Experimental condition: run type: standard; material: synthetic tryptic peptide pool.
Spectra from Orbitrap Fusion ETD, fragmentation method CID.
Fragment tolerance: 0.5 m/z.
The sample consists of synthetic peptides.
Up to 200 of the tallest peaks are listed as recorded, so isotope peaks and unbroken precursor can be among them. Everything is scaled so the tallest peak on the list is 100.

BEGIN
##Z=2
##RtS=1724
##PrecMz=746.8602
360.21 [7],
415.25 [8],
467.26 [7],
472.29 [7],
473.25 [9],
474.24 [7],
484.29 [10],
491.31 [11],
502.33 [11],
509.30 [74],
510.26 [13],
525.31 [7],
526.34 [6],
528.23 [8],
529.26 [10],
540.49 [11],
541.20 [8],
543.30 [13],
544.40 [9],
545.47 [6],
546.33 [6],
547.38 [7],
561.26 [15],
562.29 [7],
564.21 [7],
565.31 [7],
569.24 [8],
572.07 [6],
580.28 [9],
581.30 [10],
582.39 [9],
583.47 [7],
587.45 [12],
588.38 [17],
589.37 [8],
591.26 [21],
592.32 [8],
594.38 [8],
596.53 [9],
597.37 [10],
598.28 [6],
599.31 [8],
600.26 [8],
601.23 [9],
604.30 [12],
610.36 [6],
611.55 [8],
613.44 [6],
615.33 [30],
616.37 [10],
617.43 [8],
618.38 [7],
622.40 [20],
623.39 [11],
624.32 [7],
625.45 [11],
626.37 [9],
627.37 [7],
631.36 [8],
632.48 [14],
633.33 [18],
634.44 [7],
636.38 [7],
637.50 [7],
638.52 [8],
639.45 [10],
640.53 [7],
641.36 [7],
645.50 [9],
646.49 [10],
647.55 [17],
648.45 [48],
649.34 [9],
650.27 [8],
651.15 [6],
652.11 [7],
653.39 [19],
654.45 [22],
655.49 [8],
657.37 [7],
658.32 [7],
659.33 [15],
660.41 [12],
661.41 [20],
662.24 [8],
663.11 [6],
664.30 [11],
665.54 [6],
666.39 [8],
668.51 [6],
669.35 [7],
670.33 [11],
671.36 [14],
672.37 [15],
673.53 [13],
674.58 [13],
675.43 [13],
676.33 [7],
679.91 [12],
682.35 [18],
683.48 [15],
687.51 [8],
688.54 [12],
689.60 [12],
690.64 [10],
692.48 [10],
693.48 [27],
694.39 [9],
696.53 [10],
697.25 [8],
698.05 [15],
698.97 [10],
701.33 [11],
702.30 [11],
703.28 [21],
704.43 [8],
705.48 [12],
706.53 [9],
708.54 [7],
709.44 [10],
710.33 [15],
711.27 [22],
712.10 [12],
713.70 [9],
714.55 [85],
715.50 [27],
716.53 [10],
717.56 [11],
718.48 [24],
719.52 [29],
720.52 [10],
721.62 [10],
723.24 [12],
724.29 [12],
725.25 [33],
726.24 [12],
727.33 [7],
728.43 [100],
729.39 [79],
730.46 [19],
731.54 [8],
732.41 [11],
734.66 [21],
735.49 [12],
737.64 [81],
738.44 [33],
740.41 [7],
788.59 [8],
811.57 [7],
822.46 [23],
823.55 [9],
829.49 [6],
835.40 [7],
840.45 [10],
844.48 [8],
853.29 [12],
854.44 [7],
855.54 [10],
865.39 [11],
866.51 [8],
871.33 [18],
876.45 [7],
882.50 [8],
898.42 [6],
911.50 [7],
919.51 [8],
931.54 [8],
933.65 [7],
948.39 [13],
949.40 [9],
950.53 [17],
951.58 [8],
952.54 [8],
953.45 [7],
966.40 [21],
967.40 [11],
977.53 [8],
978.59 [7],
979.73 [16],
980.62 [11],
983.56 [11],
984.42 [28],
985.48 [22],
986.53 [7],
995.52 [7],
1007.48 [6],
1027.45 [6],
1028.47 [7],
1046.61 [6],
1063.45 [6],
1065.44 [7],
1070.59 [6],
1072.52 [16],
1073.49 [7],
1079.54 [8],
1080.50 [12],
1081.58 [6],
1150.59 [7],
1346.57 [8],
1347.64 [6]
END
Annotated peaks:
- 509.30: y4
- 622.40: y5 +L
- 693.48: y6 +A
- 822.46: y7 +E
- 985.48: y8 +Y
- 1072.52: y9 +S
- 671.36: b6
- 871.33: b8 +EA
- 984.42: b9 +L
- 1346.57: b12 +PQH
- 491.31: y4-H2O
- 966.40: b9-H2O
- 1063.45: b10-H2O
- 737.64: parent-H2O^2+
- 510.26: y4 isotope
- 694.39: y6 isotope
- 823.55: y7 isotope
- 967.40: b9-H2O isotope
- 986.53: y8 isotope
- 1073.49: y9 isotope
- 1347.64: b12 isotope
Assignment: SGFESYEALPQHK [high, 99%]
Theoretical neutral mass: 1491.6994 Da | Backbone bonds with an ion: 7 of 12 | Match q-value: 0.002 | Observed mass: 1491.706 Da | Specificity: one end was not made by the enzyme